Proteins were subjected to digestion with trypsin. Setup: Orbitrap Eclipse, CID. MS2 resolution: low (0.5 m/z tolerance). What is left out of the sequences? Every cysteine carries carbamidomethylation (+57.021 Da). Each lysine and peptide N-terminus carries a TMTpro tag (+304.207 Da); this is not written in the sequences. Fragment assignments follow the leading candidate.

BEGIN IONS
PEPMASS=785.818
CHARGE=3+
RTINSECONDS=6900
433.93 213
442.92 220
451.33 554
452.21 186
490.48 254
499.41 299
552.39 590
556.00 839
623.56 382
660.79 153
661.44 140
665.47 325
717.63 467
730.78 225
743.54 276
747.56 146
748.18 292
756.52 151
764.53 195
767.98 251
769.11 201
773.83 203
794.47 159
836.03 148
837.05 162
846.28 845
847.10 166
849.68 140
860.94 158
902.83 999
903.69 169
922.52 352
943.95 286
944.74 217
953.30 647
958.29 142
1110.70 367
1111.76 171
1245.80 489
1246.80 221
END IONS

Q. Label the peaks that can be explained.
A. 442.92 (b5^2), 451.33 (y1), 452.21 (y1 13C), 499.41 (b6^2), 552.39 (y2), 556.00 (b7^2), 623.56 (y8^2), 660.79 (b9^2), 665.47 (y3), 717.63 (b10^2), 794.47 (y4), 837.05 (b12-18^2), 846.28 (b12^2), 902.83 (b13^2), 922.52 (y5), 953.30 (b14^2), 1110.70 (b7), 1111.76 (b7 13C), 1245.80 (y8), 1246.80 (y8 13C)

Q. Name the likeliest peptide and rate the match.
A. MPLHTIIPLLQELTK (99%)